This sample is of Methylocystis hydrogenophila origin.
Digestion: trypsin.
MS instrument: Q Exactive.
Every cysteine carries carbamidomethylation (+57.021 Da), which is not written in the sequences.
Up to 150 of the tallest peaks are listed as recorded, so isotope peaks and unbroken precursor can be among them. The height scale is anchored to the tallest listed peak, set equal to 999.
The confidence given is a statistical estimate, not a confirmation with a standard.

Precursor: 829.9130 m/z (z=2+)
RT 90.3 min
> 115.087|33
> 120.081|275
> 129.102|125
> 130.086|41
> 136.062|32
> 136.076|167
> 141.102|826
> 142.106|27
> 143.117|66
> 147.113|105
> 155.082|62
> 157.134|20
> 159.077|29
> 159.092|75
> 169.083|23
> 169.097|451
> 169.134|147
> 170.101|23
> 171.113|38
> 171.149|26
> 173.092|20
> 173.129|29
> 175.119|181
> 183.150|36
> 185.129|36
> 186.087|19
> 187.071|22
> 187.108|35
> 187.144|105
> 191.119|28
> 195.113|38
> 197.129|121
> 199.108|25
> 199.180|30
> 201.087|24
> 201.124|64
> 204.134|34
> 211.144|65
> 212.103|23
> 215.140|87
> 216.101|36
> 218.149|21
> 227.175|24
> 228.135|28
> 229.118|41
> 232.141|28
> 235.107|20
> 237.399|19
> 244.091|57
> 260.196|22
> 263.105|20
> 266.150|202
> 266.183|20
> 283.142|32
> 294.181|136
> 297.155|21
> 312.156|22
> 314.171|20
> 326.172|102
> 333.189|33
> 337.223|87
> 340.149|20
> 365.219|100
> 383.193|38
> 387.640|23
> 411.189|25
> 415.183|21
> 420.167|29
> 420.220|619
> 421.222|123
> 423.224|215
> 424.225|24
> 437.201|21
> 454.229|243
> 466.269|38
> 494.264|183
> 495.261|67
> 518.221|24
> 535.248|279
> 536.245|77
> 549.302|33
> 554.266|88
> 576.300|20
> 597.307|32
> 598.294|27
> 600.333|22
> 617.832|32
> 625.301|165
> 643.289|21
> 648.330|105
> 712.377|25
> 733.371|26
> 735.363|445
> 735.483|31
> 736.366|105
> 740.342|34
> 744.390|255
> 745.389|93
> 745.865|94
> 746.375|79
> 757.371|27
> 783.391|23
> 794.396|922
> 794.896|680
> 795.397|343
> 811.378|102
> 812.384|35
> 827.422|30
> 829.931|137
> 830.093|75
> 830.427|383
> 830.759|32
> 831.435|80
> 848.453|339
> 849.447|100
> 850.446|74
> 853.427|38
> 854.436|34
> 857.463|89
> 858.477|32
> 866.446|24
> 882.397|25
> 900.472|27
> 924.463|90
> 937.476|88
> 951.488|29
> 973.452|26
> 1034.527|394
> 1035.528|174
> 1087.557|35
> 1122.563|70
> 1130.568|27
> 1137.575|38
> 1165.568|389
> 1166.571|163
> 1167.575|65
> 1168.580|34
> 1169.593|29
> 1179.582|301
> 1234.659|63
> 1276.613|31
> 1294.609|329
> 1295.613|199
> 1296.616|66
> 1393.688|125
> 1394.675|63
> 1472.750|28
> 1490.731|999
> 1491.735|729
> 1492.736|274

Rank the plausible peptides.
* APPVEMWISIDSTGR [99%]

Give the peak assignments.
141.102 (a2); 142.106 (a2 M+1); 159.077 (int(TG)); 159.092 (imm. W); 169.097 (b2); 169.134 (int(PV-CO)); 170.101 (b2 M+1); 173.129 (int(IS-CO)); 175.119 (y1); 195.113 (int(PP)); 197.129 (int(PV)); 201.124 (int(IS)); 229.118 (int(VE)); 232.141 (y2); 266.150 (b3); 294.181 (int(PPV)); 326.172 (int(PVE)); 333.189 (y3); 337.223 (a4); 365.219 (b4); 420.220 (y4); 421.222 (y4 M+1); 423.224 (int(PPVE)); 424.225 (int(PPVE) M+1); 466.269 (a5); 494.264 (b5); 518.221 (y5-NH3); 535.248 (y5); 554.266 (int(PPVEM)); 597.307 (a6); 625.301 (b6); 643.289 (int(PVEMW)); 648.330 (y6); 735.363 (y7); 736.366 (y7 M+1); 740.342 (int(PPVEMW)); 745.865 (y13++); 783.391 (a7); 794.396 (y14++); 794.896 (y14++ M+1); 795.397 (y14++ M+2); 811.378 (b7); 812.384 (b7 M+1); 848.453 (y8); 924.463 (b8); 1034.527 (y9); 1035.528 (y9 M+1); 1165.568 (y10); 1166.571 (y10 M+1); 1167.575 (y10 M+2); 1168.580 (y10 M+3); 1294.609 (y11); 1295.613 (y11 M+1); 1296.616 (y11 M+2); 1393.688 (y12); 1490.731 (y13); 1491.735 (y13 M+1); 1492.736 (y13 M+2)

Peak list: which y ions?
y1, y2, y3, y4, y5, y6, y7, y8, y9, y10, y11, y12, y13 and y14.